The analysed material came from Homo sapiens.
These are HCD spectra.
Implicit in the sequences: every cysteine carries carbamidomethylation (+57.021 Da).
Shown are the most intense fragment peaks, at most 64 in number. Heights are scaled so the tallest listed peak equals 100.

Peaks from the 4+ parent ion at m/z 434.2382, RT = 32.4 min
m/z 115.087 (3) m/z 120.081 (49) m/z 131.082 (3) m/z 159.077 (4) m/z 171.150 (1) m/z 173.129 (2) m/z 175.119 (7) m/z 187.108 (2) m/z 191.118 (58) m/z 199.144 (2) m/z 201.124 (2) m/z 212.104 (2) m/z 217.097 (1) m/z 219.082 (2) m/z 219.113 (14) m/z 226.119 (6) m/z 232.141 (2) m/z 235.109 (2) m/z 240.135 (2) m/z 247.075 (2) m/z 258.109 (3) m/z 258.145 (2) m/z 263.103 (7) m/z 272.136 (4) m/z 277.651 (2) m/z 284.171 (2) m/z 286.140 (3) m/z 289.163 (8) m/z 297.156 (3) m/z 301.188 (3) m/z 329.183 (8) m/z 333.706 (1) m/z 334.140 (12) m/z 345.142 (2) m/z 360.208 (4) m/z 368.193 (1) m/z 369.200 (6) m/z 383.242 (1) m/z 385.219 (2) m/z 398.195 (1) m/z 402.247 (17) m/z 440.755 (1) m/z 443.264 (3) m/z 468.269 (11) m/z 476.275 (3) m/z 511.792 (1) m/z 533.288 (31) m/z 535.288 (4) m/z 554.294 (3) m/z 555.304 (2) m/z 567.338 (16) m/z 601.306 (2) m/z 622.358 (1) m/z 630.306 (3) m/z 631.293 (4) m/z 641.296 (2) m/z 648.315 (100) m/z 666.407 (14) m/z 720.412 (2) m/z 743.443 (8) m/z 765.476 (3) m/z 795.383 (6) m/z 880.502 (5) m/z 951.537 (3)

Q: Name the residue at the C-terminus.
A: Arginine (R)

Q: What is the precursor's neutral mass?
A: 1732.924 Da, obtained as 4 × (m/z − 1.00728).

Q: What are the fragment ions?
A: {"y1 +R": 175.119, "y2 +G": 232.141, "y3 +H": 369.200, "y4 +V": 468.269, "y5 +V": 567.338, "y5^2": 284.171, "y6 +V": 666.407, "y6^2": 333.706, "y7 +V": 765.476, "y7^2": 383.242, "y8 +D": 880.502, "y8^2": 440.755, "y9 +A": 951.537, "y9^2": 476.275, "y10^2 +A": 511.792, "y11^2 +S": 555.304, "b2 +LS": 201.124, "b3 +G": 258.145, "b4 +A": 329.183, "b6 +PQ": 554.294, "b3-H2O": 240.135, "a2": 173.129, "a4": 301.188, "internal-GAP": 226.119, "internal-AAD": 258.109, "internal-ADV": 286.140, "internal-APQ": 297.156, "internal-SAAD": 345.142, "internal-APQA": 368.193}

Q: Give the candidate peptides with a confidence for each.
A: LSGAPQASAADVVVVHGR, 99%